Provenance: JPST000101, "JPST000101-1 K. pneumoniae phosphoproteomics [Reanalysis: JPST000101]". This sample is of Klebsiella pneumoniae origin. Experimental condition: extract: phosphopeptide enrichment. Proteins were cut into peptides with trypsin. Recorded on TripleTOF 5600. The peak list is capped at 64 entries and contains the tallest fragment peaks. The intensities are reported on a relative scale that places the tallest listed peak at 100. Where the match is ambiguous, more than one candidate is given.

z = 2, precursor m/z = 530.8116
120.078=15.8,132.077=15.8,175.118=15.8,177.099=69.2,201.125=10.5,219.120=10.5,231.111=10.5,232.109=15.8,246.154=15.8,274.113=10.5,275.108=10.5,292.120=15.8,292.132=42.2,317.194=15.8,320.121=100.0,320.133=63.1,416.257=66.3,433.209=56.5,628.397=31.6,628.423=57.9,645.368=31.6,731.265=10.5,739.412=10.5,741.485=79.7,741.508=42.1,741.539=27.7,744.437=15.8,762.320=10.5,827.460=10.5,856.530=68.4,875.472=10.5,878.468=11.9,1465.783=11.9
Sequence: (+57.02)-FDLVLVAAR [highly likely, 90%]
Formula: C49H81N13O13; Calculated mass: 1059.6077 Da; Error: +0.9 ppm; Matched intensity: 62%; Backbone bonds with an ion: 7 of 8; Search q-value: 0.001; Observed mass: 1059.609 Da; Residues the ladder does not order: V4-L5
Annotation: y1 175.12, y2 246.15, y3 317.19, y4 416.26, y6 628.42, y7 741.51, y8 856.53, b2 320.12, b3 433.21, b5 645.37, b6 744.44, a1 177.10, a2 292.13, F immonium 120.08